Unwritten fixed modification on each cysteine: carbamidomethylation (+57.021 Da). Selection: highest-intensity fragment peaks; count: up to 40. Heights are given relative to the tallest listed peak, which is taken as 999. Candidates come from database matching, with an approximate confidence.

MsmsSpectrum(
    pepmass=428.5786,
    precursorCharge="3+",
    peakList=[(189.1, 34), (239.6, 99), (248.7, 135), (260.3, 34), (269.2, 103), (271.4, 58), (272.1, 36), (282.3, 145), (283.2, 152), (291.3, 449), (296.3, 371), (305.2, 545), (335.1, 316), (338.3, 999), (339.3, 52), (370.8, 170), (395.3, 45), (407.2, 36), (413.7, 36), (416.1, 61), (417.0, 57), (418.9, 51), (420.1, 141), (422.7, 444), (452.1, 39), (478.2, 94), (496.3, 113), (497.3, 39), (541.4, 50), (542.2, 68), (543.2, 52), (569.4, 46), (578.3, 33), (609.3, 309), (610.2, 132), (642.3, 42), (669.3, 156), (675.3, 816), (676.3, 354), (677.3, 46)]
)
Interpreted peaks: y2 +LK at 260.3, y3 +F at 407.2, y5 +NG at 578.3, y6 +P at 675.3, y6(2+) at 338.3, b4 at 496.3, b4(2+) at 248.7, b5 +L at 609.3, b5(2+) at 305.2, b10(2+) at 569.4, b4-H2O at 478.2, b5-H2O(2+) at 296.3, precursor-H2O(3+) at 422.7, b4+i at 497.3, b5+i at 610.2, y6+i at 676.3
Assignment: TRHTLPNGFLK - confident
Modifications: none | Chemical formula: C58H94N18O15 | Precursor mass error: -0.5 ppm | Cleavages seen: 6 of 10 | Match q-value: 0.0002 | Protein: Uncharacterized protein (CHLRE_06g289550v5, A8J2G4) | Residues: 64-74 | Species: Chlamydomonas reinhardtii | Neutral mass: 1282.714 Da

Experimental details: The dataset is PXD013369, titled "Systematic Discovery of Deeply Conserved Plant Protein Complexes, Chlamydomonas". The sample analysed here came from Chlamydomonas reinhardtii. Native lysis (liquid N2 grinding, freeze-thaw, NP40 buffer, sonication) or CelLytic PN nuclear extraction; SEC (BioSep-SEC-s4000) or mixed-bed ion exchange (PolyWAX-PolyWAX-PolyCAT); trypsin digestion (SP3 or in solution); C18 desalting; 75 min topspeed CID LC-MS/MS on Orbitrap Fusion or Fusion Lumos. The digest was prepared with trypsin. Low-resolution MS/MS; allow 0.5 m/z on fragment masses.